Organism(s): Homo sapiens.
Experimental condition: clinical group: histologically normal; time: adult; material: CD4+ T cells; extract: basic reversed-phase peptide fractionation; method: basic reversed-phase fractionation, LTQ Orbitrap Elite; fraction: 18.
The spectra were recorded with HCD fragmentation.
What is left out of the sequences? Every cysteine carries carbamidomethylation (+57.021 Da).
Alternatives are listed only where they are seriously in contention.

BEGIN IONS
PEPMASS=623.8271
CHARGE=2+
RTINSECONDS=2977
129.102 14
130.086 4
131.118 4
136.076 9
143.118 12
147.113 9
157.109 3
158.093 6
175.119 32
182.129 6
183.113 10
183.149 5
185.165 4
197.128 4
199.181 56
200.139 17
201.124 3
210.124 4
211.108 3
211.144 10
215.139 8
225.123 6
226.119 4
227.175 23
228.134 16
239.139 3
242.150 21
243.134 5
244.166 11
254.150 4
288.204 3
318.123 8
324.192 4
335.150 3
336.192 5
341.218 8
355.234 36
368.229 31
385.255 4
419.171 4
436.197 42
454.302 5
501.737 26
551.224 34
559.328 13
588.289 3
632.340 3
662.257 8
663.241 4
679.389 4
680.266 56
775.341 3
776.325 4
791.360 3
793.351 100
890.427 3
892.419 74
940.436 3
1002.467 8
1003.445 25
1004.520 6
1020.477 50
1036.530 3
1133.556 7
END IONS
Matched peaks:
- y1, 175.119
- y2, 335.150
- y3, 436.197
- y4, 551.224
- y5, 680.266
- y6, 793.351
- y7, 892.419
- y8, 1020.477
- y9, 1133.556
- b2, 227.175
- b3, 355.234
- b4, 454.302
- y1-H2O, 157.109
- y1-NH3, 158.093
- y2-NH3, 318.123
- y3-NH3, 419.171
- y5-H2O, 662.257
- y5-NH3, 663.241
- y6-H2O, 775.341
- y6-NH3, 776.325
- y8-H2O, 1002.467
- y8-NH3, 1003.445
- y8-H2O^2+, 501.737
- a2, 199.181
- int QV-CO, 200.139
- int LE-CO, 215.139
- int LE-H2O, 225.123
- int QV, 228.134
- int LQ, 242.150
- int LE, 243.134
- int LQV, 341.218
Putative peptide: LLQVLEDTCR
Reliability: very high, 99%
Mods: only the fixed ones
Formula: C52H91N15O18S
Monoisotopic mass: 1245.6387 Da
Species: Homo sapiens
Measured neutral mass: 1245.640 Da
Residues the ladder does not order: none